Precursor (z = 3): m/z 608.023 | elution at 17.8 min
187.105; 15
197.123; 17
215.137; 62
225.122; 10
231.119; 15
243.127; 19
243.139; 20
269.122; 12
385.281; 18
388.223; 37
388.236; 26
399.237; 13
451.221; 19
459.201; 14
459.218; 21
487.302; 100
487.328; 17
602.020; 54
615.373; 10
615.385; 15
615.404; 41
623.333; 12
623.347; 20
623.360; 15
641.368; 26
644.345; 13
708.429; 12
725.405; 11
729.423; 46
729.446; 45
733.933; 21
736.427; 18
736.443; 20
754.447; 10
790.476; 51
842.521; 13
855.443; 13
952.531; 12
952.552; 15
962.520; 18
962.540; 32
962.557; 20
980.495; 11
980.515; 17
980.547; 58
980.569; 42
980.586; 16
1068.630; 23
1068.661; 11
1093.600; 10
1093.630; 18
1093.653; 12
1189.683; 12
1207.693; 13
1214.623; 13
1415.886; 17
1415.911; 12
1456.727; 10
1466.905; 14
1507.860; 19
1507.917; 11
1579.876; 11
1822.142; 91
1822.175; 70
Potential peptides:
- ELIERIPELNKVARAA 99%
Modifications: none | Elemental formula: C80H140N24O24 | Calculated mass: 1821.0472 Da | Explained intensity: 46% | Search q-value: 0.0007 | Protein match: Transferrin receptor protein 1 (TFRC, P02786) | Organism: Homo sapiens | Measured neutral mass: 1821.047 Da
Ions assigned: y4 = 388.236; y5 = 487.302; y6 = 615.385; y7 = 729.446; y8 = 842.521; y10 = 1068.630; y13^2 = 733.933; y14^2 = 790.476; b2 = 243.139; b5 = 641.368; b6 = 754.447; b8 = 980.547; b9 = 1093.630; b10 = 1207.693; y13-17^2 = 725.405; b2-18 = 225.122; b5-18 = 623.347; b6-18 = 736.443; b8-18 = 962.540; b10-18 = 1189.683; a2 = 215.137; a8 = 952.552; parent-18^3 = 602.020; internal IER = 399.237

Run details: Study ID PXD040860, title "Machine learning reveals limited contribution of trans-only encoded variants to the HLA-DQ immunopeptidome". Sampled organism(s): Homo sapiens. Sample conditions: run type: fraction series; strain: IHW09060; material: HLA-homozygous B lymphoblastoid cells; medium: RPMI with 15% fetal bovine serum and sodium pyruvate; extract: HLA-DQ-bound peptides (SPVL3 antibody affinity eluate); fraction: RP-HPLC fraction 21. The peptides under study were measured in the absence of a protease digestion step. Measurements were performed with TripleTOF 5600 as the instrument.